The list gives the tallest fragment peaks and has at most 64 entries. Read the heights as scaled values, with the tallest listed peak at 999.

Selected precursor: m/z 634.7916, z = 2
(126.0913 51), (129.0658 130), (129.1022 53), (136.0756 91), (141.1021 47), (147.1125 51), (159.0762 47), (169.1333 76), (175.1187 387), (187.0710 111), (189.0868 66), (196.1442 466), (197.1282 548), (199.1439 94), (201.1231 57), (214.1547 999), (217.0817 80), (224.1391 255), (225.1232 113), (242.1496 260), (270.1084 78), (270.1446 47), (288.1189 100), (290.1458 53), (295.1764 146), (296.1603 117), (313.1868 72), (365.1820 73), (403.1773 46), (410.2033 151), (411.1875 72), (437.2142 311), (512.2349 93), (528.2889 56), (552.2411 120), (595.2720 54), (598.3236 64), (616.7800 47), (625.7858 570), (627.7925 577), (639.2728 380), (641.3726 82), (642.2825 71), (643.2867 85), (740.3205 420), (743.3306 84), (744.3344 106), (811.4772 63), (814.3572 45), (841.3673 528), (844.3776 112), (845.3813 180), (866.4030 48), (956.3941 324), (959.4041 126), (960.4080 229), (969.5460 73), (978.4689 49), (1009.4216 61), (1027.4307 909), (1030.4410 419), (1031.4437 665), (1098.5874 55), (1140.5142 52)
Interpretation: QIADTTSDFDR - 0.99
Elemental formula: C52H81N15O22 | Theoretical neutral mass: 1267.5681 Da | Matched intensity: 58% | Backbone bonds with an ion: 10 of 10 | Observed mass: 1267.569 Da
Assignments:
(126.0913 51) (?), (129.0658 130) (?), (129.1022 53) (?), (136.0756 91) (?), (141.1021 47) (?), (147.1125 51) (?), (159.0762 47) (internal AD-CO), (169.1333 76) (?), (175.1187 387) (y1+), (187.0710 111) (internal AD), (189.0868 66) (internal TS), (196.1442 466) (?), (197.1282 548) (?), (199.1439 94) (?), (201.1231 57) (?), (214.1547 999) (a2+), (217.0817 80) (internal DT), (224.1391 255) (b2-H2O+), (225.1232 113) (b2-NH3+), (242.1496 260) (b2+), (270.1084 78) (internal ADT-H2O), (270.1446 47) (?), (288.1189 100) (internal ADT), (290.1458 53) (y2+), (295.1764 146) (b3-H2O+), (296.1603 117) (b3-NH3+), (313.1868 72) (b3+), (365.1820 73) (?), (403.1773 46) (?), (410.2033 151) (b4-H2O+), (411.1875 72) (b4-NH3+), (437.2142 311) (y3+), (512.2349 93) (b5-NH3+), (528.2889 56) (?), (552.2411 120) (y4+), (595.2720 54) (?), (598.3236 64) (?), (616.7800 47) (?), (625.7858 570) (p-H2O++), (627.7925 577) (?), (639.2728 380) (y5+), (641.3726 82) (?), (642.2825 71) (?), (643.2867 85) (?), (740.3205 420) (y6+), (743.3306 84) (?), (744.3344 106) (?), (811.4772 63) (?), (814.3572 45) (b8-H2O+), (841.3673 528) (y7+), (844.3776 112) (?), (845.3813 180) (?), (866.4030 48) (?), (956.3941 324) (y8+), (959.4041 126) (?), (960.4080 229) (?), (969.5460 73) (?), (978.4689 49) (?), (1009.4216 61) (y9-H2O+), (1027.4307 909) (y9+), (1030.4410 419) (?), (1031.4437 665) (?), (1098.5874 55) (?), (1140.5142 52) (y10+)
Likely co-fragmented peptide: SPDGTGIIAGGPAR (2+, m/z 634.83): y6+ 528.2889, y7+ 641.3726, y9+ 811.4772, y11+ 969.5460

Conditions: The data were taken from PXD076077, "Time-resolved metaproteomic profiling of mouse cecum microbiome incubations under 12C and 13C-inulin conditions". The protease used was trypsin. Spectra were recorded on Orbitrap Fusion using HCD fragmentation.